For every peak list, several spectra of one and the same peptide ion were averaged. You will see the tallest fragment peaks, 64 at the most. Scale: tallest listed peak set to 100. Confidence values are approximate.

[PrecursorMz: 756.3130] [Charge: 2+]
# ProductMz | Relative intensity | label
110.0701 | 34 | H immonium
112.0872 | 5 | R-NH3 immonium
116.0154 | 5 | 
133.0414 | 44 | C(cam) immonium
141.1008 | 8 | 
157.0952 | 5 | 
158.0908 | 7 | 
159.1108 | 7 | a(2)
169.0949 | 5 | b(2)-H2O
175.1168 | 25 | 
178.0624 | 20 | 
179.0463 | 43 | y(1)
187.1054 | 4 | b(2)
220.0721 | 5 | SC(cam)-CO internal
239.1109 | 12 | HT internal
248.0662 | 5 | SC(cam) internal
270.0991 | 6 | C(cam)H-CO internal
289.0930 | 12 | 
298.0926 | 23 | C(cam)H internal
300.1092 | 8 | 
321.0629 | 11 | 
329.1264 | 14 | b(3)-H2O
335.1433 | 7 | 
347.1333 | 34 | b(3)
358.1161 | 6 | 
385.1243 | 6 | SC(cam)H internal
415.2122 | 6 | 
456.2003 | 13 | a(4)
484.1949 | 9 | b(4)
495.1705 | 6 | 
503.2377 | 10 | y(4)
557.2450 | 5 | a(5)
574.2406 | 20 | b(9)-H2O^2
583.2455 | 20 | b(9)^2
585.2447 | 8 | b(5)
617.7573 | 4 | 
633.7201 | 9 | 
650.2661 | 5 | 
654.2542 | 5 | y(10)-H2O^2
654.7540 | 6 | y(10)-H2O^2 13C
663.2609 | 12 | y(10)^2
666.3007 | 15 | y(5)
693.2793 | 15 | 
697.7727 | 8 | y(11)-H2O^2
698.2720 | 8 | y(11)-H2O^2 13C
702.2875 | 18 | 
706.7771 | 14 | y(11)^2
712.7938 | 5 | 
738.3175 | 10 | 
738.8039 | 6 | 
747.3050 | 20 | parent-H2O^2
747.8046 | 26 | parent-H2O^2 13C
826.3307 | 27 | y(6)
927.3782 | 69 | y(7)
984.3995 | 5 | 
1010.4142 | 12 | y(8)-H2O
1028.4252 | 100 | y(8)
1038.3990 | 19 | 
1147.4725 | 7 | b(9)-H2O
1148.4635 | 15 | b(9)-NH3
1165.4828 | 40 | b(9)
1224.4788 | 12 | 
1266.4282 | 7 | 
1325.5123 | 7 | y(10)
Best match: VSC(cam)HTTC(cam)YRPAC(cam)
Probability correct: 0.99
Also possible: none
Modifications: carbamidomethylation on C3, carbamidomethylation on C7 and carbamidomethylation on C12
Chemical formula: C60H94N20O20S3
Protein's organism: Homo sapiens
Stretches of unproven order: P10-A11

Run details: The sample material stems from Homo sapiens. These are HCD spectra.